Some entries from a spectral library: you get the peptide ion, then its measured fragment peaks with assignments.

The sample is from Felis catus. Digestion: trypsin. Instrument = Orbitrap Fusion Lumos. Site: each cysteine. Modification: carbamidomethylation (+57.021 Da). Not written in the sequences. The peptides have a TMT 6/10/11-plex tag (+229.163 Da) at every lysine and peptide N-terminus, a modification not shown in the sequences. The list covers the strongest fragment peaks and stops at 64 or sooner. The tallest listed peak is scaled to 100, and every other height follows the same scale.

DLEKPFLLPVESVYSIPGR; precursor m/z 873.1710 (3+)
136.075	4	immonium Y
169.133	4	int PV-CO
175.118	8	y1
178.239	19	?
197.128	7	int PV
230.170	31	intact tag
312.164	6	y3-NH3
326.171	8	int PVE
329.193	20	y3
345.196	13	b1
351.201	6	?
376.275	7	?
395.193	7	?
430.284	5	a2
458.281	7	b2
458.794	6	?
472.793	24	b4++
487.269	5	?
529.309	7	y5
580.857	36	?
587.323	17	b3
594.854	63	b6++
634.338	22	?
637.399	50	?
650.897	6	?
651.396	98	b7++
685.943	9	?
692.370	12	y6
693.940	24	?
707.438	5	?
707.938	85	b8++
709.430	4	?
786.456	5	?
787.447	5	?
791.442	10	y7
805.999	6	b10++
806.926	5	?
870.520	13	b11++
878.472	23	y8
885.465	11	?
905.029	11	b12-H2O++
914.035	12	b12++
916.584	6	a4
944.573	8	b4
950.316	4	?
954.560	5	b13-H2O++
984.530	7	?
989.503	5	y9-H2O
1007.512	26	y9
1016.093	9	y16++
1034.533	6	?
1106.581	9	y10
1137.156	7	y18++
1188.696	6	b6
1203.634	100	y11
1230.690	17	?
1241.673	5	?
1301.780	9	b7
1310.725	5	?
1316.714	20	y12
1414.871	10	b8
1429.811	7	y13
1673.920	14	y15
1846.111	5	?
Assignment confidence: confident

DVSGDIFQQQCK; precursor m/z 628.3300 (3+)
101.070	11	immonium Q
102.055	3	?
110.071	4	?
120.080	44	immonium F
136.076	3	?
158.117	3	?
165.102	4	?
175.118	5	?
212.102	3	?
213.086	3	?
230.170	25	intact tag
239.113	5	?
240.097	9	?
248.179	3	?
257.123	5	int QQ
268.656	4	y2++
276.133	7	int FQ
307.182	3	?
345.196	7	b1
376.275	36	y1
387.165	3	?
387.709	4	?
420.227	4	?
443.226	6	?
444.264	6	b2
451.738	6	?
473.327	11	?
515.301	17	?
517.245	15	?
536.305	39	y2
588.310	3	?
588.357	5	?
605.346	3	?
622.700	5	?
647.338	9	y3-NH3
664.363	31	y3
673.334	4	?
683.939	28	?
690.408	3	?
702.341	7	?
703.344	100	b5
759.440	3	?
769.964	5	?
774.407	4	y4-H2O
775.395	13	y4-NH3
786.419	8	?
788.431	6	a6
792.421	19	y4
815.421	4	?
816.428	57	b6
827.477	4	?
862.995	7	?
863.495	14	?
886.427	8	?
899.501	3	?
903.451	9	y5-NH3
920.480	6	y5
926.482	4	?
935.500	3	a7
963.496	18	b7
1019.544	3	?
1027.562	3	?
1091.553	10	b8
1610.643	3	?
Assignment confidence: confident

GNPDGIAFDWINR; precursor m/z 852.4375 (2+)
110.071	6	?
120.080	8	immonium F
136.075	4	?
159.091	25	immonium W
175.118	26	y1
212.103	5	int NP
230.169	44	intact tag
231.011	4	?
248.180	5	?
250.779	4	?
255.108	7	?
259.196	6	a1
272.135	15	y2-NH3
272.174	7	?
287.191	22	b1
289.161	7	y2
304.217	8	?
313.170	4	?
372.242	5	?
373.239	25	a2
375.747	4	?
376.275	17	?
390.715	8	?
392.213	5	?
401.234	48	b2
402.245	8	y3
427.730	4	?
463.306	11	?
471.313	7	?
473.330	9	?
496.256	5	?
498.285	5	b3
504.768	11	?
541.329	5	?
571.297	7	y4-NH3
576.388	10	?
588.324	100	y4
613.313	51	b4
639.829	5	?
651.818	6	?
670.333	30	b5
690.328	4	?
703.347	7	y5
717.173	4	?
755.422	15	a6
783.419	26	b6
843.431	7	parent-H2O++
843.926	22	parent-NH3++
850.421	7	y6
854.456	20	b7
921.455	17	y7
983.878	5	?
984.470	7	?
1001.525	9	b8
1091.560	70	y9
1116.549	71	b9
1302.626	10	b10
1303.638	40	y11
1474.698	10	?
1523.765	6	?
1545.742	12	?
1546.740	21	?
1547.738	22	?
1549.754	12	?
Assignment confidence: confident

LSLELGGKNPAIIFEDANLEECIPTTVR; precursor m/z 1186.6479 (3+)
175.118	16	y1
178.239	11	?
230.169	45	intact tag
296.122	7	?
315.259	13	a1
343.253	24	b1
430.287	17	b2
466.227	14	?
473.327	29	?
494.280	12	?
543.331	7	?
543.371	7	b3
556.307	11	y5-NH3
573.334	40	y5
607.364	39	?
628.901	8	b8++
629.402	11	b8++ isotope
653.414	15	?
671.924	15	?
672.412	32	b4
685.923	43	b9++
686.422	52	y6
717.415	22	?
720.955	8	?
734.448	11	b10++
755.968	22	?
769.967	78	b11++
770.469	100	b11++ isotope
785.492	11	b5
812.508	15	?
813.012	18	?
826.509	55	b12++
827.011	71	b12++ isotope
846.448	10	y7
883.050	13	b13++
883.552	33	?
895.516	8	?
896.522	11	?
916.562	8	?
926.618	7	?
957.079	12	?
957.560	16	?
975.492	17	y8
1021.606	10	?
1072.584	15	?
1078.618	9	b16++
1079.118	25	?
1104.533	14	y9
1171.663	19	?
1181.307	21	?
1217.596	8	?
1331.649	8	y11
1332.664	8	y11 isotope
1371.846	8	?
1388.205	10	?
1402.694	17	y12
1403.702	19	y12 isotope
1517.730	9	y13
1518.704	9	?
1608.851	9	?
1702.392	9	?
1702.898	21	?
1794.826	11	?
1908.948	8	?
Assignment confidence: confident